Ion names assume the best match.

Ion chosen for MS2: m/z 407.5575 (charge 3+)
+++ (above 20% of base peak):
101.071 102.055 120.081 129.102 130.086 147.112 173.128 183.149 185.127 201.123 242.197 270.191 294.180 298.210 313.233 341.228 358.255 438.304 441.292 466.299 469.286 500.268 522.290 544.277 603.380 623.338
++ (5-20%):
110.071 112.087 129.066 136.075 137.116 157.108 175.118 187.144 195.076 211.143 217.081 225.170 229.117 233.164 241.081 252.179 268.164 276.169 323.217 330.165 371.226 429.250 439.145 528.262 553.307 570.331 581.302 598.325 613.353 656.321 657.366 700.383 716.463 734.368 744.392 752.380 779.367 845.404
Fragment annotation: 101.071 imm Q, 102.055 imm E, 112.087 imm R-NH3, 120.081 imm F, 129.102 y1-H2O, 130.086 y1-NH3, 147.112 y1, 185.127 internal LA, 201.123 internal DI-CO, 217.081 internal TD, 229.117 internal DI, 242.197 a2, 252.179 b2-H2O, 270.191 b2, 276.169 y2-H2O, 294.180 y2, 313.233 a3, 323.217 b3-H2O, 330.165 internal TDI, 341.228 b3, 441.292 a4, 469.286 b4, 522.290 y4, 570.331 a5, 581.302 b5-NH3, 598.325 b5, 623.338 y5, 734.368 y6-H2O, 752.380 y6
Shortlist: {"RLAQETDIFK": "99%"}
Modified residues: none; Calculated monoisotopic mass: 1219.6561 Da; Mass error: -4.4 ppm; Share of listed intensity explained: 60%; From protein: 40S small subunit processome assembly factor 1 (FSAF1, Q8NDD1); Position in protein: 230-239; Organism: Homo sapiens; Order not shown by the fragments: R1-L2, D7-I8

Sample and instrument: Species of origin: Homo sapiens. The sample: strain: HEK293; material: cells; extract: total proteome; method: SILAC labelling; fraction: 12. The enzyme used for digestion was trypsin. The experiment used HCD for fragmentation.